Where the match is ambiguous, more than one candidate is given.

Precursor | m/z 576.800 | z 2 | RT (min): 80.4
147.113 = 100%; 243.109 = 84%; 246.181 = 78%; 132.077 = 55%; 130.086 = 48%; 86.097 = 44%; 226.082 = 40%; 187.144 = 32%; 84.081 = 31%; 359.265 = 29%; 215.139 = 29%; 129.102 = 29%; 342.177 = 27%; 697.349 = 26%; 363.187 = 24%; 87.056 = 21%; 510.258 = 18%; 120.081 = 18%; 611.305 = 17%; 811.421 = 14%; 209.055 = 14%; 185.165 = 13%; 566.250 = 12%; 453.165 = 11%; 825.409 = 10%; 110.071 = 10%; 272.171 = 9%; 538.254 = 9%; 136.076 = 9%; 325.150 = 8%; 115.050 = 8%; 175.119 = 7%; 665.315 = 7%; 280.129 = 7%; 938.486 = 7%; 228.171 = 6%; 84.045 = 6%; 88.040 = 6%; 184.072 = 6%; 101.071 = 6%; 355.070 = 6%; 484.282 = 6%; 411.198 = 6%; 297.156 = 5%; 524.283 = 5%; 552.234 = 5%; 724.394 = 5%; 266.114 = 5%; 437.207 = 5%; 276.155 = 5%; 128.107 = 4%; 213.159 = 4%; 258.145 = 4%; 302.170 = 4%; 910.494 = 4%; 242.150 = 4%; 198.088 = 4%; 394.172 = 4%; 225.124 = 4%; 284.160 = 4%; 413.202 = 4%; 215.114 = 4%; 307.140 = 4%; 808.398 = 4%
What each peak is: 147.11: y1 | 246.18: y2 | 359.27: y3 | 510.26: y4 | 611.31: y5 | 724.39: y6 | 811.42: y7 | 910.49: y8 | 243.11: b2 | 342.18: b3 | 129.10: y1-H2O | 130.09: y1-NH3 | 228.17: y2-H2O | 226.08: b2-NH3 | 325.15: b3-NH3 | 411.20: b4-H2O | 524.28: b5-H2O | 87.06: a1 | 215.11: a2 | 185.17: internal-LV-CO | 187.14: internal-LT-CO | 213.16: internal-LV | 215.14: internal-LT | 284.16: internal-SLT-H2O | 302.17: internal-SLT | 453.17: internal-SLTC[+47.9847] | 84.05: imm(Q-NH3) | 84.08: imm(K-NH3) | 86.10: imm(L/I) | 101.07: imm(Q)
Best hit: NQVSLTC[+47.9847]LVK, 0.90
Formula: C47H85N13O18S
Monoisotopic mass: 1151.5856 Da
Cleavages seen: 8 of 9
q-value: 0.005

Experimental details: The sample was prepared from Homo sapiens. Cleaved with trypsin. Measurements were performed with Q Exactive HF as the instrument.